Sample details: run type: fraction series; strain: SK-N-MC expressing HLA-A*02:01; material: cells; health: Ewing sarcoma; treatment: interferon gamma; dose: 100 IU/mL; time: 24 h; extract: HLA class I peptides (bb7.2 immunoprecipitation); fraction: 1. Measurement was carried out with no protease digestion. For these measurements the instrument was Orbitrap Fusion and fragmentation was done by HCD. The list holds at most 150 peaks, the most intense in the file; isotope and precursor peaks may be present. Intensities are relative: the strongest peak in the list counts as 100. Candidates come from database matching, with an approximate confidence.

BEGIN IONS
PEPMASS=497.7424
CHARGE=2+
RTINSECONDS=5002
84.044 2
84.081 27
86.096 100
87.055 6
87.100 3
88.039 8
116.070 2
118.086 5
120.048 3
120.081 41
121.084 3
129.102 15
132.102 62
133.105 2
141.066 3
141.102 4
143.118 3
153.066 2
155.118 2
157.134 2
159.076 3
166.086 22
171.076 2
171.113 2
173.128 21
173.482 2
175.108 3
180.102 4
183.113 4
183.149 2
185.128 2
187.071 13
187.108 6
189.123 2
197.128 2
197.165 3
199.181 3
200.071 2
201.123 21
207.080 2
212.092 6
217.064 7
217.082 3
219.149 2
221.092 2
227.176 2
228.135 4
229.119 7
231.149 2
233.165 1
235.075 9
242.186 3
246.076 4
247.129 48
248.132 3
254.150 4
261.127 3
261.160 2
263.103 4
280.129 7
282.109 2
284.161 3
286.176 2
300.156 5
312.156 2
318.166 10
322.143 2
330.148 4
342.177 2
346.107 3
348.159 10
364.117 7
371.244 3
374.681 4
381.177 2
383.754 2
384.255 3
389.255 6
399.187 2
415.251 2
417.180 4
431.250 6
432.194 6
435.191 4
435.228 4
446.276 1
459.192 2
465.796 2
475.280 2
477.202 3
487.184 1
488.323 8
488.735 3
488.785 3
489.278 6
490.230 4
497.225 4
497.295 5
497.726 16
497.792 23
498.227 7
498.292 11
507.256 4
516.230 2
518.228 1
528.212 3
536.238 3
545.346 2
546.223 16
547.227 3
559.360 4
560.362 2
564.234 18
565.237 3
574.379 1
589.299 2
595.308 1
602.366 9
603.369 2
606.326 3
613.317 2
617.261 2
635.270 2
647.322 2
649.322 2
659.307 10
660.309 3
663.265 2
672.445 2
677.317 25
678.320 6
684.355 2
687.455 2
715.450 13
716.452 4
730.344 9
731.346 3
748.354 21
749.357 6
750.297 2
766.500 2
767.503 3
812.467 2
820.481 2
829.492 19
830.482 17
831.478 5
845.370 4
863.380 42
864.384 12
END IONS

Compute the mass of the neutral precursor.
From (m/z − 1.00728) × 2 we get 993.470 Da.

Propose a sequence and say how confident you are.
SLM[+15.9949]SEIADL - 0.99

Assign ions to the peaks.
[(86.096, "imm. L/I"), (132.102, "y1"), (247.129, "y2"), (863.380, "b8"), (677.317, "b6"), (173.128, "a2"), (201.123, "b2"), (748.354, "b7"), (564.234, "b5"), (546.223, "b5-H2O"), (187.071, "internal AD"), (864.384, "b8 isotope"), (659.307, "b6-H2O"), (348.159, "b3"), (318.166, "y3"), (235.075, "internal M[+15.9949]S"), (730.344, "b7-H2O"), (88.039, "imm. D"), (364.117, "internal M[+15.9949]SE"), (217.064, "internal M[+15.9949]S-H2O"), (229.119, "y2-H2O"), (431.250, "y4"), (749.357, "b7 isotope"), (678.320, "b6 isotope"), (300.156, "y3-H2O"), (845.370, "b8-H2O"), (417.180, "b4-H2O"), (183.113, "b2-H2O"), (330.148, "b3-H2O"), (435.191, "b4"), (477.202, "internal LM[+15.9949]SE"), (87.100, "imm. L/I isotope"), (217.082, "internal SE"), (261.127, "internal LM[+15.9949]"), (346.107, "internal M[+15.9949]SE-H2O"), (536.238, "a5"), (565.237, "b5 isotope"), (159.076, "internal AD-CO"), (488.735, "precursor-H2O^2"), (731.346, "b7-H2O isotope"), (248.132, "y2 isotope"), (547.227, "b5-H2O isotope"), (284.161, "b3-CH4SO"), (660.309, "b6-H2O isotope"), (157.134, "internal IA-CO"), (684.355, "b7-CH4SO"), (185.128, "internal IA"), (133.105, "y1 isotope"), (649.322, "a6"), (84.044, "imm. E-H2O"), (207.080, "internal M[+15.9949]S-CO"), (647.322, "y6"), (613.317, "b6-CH4SO")]
Probable second peptide in the scan: KLFVGGLNF (2+), giving y1 166.086, b2 242.186, y2 280.129, b3 389.255, b4 488.323, y5 507.256, b5 545.346, b6 602.366, y6 606.326, b7 715.450, b8 829.492